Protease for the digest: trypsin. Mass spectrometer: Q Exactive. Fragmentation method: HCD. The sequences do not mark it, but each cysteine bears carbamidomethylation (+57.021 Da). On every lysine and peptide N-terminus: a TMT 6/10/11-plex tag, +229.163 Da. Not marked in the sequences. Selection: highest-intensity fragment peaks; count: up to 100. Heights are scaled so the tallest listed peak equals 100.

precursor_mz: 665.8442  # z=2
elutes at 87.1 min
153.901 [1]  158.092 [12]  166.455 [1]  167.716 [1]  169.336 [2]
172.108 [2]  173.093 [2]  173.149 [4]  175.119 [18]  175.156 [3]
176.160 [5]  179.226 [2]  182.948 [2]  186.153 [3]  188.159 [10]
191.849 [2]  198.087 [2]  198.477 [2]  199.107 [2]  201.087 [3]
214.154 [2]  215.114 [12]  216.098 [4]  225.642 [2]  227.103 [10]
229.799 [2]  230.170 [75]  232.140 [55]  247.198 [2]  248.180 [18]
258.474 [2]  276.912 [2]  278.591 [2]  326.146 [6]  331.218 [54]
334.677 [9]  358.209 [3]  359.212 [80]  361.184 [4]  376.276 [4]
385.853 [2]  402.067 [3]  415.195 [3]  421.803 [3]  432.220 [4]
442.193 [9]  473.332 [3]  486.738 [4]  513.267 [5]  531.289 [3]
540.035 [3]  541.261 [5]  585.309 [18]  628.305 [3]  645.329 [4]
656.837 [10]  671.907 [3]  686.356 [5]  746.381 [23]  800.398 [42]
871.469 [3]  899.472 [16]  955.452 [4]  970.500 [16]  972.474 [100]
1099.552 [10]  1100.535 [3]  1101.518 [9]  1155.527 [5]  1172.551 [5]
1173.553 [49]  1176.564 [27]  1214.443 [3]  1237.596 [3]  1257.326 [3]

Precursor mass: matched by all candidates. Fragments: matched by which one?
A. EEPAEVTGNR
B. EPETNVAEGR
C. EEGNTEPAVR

Result: B, EPETNVAEGR. The matched b and y ions number 6 for A, 16 for B and 4 for C.

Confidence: 99%
Identified fragments:
- y1-NH3, 158.09
- int(AE-CO), 173.09
- y1, 175.12
- int(TN-H2O), 198.09
- int(PE-CO), 199.11
- int(AE), 201.09
- y2-NH3, 215.11
- int(TN), 216.10
- int(PE), 227.10
- whole tag, 230.17
- y2, 232.14
- a1, 331.22
- b1, 359.21
- y3, 361.18
- y4-NH3, 415.20
- y4, 432.22
- int(PETN), 442.19
- y9++, 486.74
- y5, 531.29
- int(PETNV), 541.26
- b3, 585.31
- y6-NH3, 628.31
- y6, 645.33
- parent-H2O++, 656.84
- b4, 686.36
- y7, 746.38
- b5, 800.40
- a6, 871.47
- b6, 899.47
- y9-NH3, 955.45
- b7, 970.50
- y9, 972.47
- b8, 1099.55